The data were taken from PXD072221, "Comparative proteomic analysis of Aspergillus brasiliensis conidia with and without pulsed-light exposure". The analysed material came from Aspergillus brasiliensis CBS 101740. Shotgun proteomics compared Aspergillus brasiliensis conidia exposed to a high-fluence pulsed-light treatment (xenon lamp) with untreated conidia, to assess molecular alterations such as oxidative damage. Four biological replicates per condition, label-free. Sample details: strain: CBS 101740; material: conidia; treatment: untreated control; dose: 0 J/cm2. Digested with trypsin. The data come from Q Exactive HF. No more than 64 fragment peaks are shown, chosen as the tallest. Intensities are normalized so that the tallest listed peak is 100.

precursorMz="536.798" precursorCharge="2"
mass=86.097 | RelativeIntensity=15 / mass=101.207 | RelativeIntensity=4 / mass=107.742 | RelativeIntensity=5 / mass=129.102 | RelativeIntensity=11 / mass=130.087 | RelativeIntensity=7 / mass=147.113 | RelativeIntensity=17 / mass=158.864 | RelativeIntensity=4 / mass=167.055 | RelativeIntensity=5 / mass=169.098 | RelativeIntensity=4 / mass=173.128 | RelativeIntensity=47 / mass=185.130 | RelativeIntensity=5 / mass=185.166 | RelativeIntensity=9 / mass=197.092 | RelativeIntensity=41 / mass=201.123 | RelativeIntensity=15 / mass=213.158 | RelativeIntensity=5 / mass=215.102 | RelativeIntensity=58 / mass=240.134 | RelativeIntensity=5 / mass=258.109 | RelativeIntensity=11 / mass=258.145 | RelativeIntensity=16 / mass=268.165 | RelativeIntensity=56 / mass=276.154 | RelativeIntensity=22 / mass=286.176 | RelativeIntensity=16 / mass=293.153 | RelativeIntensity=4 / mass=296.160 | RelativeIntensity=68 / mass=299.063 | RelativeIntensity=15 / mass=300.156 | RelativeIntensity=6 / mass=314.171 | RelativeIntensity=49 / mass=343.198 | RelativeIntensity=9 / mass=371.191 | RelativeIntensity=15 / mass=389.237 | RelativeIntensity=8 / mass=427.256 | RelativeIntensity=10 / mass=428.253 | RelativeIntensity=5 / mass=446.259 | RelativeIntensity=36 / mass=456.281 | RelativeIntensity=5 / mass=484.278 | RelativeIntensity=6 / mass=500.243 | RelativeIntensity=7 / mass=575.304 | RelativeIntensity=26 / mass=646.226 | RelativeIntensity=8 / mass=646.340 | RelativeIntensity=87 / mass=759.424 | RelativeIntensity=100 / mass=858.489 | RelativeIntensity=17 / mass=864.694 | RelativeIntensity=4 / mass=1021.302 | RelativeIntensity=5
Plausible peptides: {"(ac)-ATVIAEGLEK": 0.99}
Monoisotopic mass: 1071.5812 Da; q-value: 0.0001; Source protein: Catalase (ASPBRDRAFT_130627, A0A1L9UD77); Residues: 2-11
Ion assignments:
mass=86.097 | RelativeIntensity=15 | assignment=imm. L/I / mass=101.207 | RelativeIntensity=4 | assignment=n/a / mass=107.742 | RelativeIntensity=5 | assignment=n/a / mass=129.102 | RelativeIntensity=11 | assignment=y1-18 / mass=130.087 | RelativeIntensity=7 | assignment=y1-17 / mass=147.113 | RelativeIntensity=17 | assignment=y1 / mass=158.864 | RelativeIntensity=4 | assignment=n/a / mass=167.055 | RelativeIntensity=5 | assignment=n/a / mass=169.098 | RelativeIntensity=4 | assignment=n/a / mass=173.128 | RelativeIntensity=47 | assignment=int. TV-28 / mass=185.130 | RelativeIntensity=5 | assignment=int. IA / mass=185.166 | RelativeIntensity=9 | assignment=int. VI-28 / mass=197.092 | RelativeIntensity=41 | assignment=b2-18 / mass=201.123 | RelativeIntensity=15 | assignment=int. TV / mass=213.158 | RelativeIntensity=5 | assignment=int. VI / mass=215.102 | RelativeIntensity=58 | assignment=b2 / mass=240.134 | RelativeIntensity=5 | assignment=n/a / mass=258.109 | RelativeIntensity=11 | assignment=int. AEG / mass=258.145 | RelativeIntensity=16 | assignment=y2-18 / mass=268.165 | RelativeIntensity=56 | assignment=n/a / mass=276.154 | RelativeIntensity=22 | assignment=y2 / mass=286.176 | RelativeIntensity=16 | assignment=a3 / mass=293.153 | RelativeIntensity=4 | assignment=n/a / mass=296.160 | RelativeIntensity=68 | assignment=b3-18 / mass=299.063 | RelativeIntensity=15 | assignment=n/a / mass=300.156 | RelativeIntensity=6 | assignment=int. EGL / mass=314.171 | RelativeIntensity=49 | assignment=b3 / mass=343.198 | RelativeIntensity=9 | assignment=n/a / mass=371.191 | RelativeIntensity=15 | assignment=int. IAEG / mass=389.237 | RelativeIntensity=8 | assignment=y3 / mass=427.256 | RelativeIntensity=10 | assignment=b4 / mass=428.253 | RelativeIntensity=5 | assignment=y4-18 / mass=446.259 | RelativeIntensity=36 | assignment=y4 / mass=456.281 | RelativeIntensity=5 | assignment=n/a / mass=484.278 | RelativeIntensity=6 | assignment=n/a / mass=500.243 | RelativeIntensity=7 | assignment=n/a / mass=575.304 | RelativeIntensity=26 | assignment=y5 / mass=646.226 | RelativeIntensity=8 | assignment=n/a / mass=646.340 | RelativeIntensity=87 | assignment=y6 / mass=759.424 | RelativeIntensity=100 | assignment=y7 / mass=858.489 | RelativeIntensity=17 | assignment=y8 / mass=864.694 | RelativeIntensity=4 | assignment=n/a / mass=1021.302 | RelativeIntensity=5 | assignment=n/a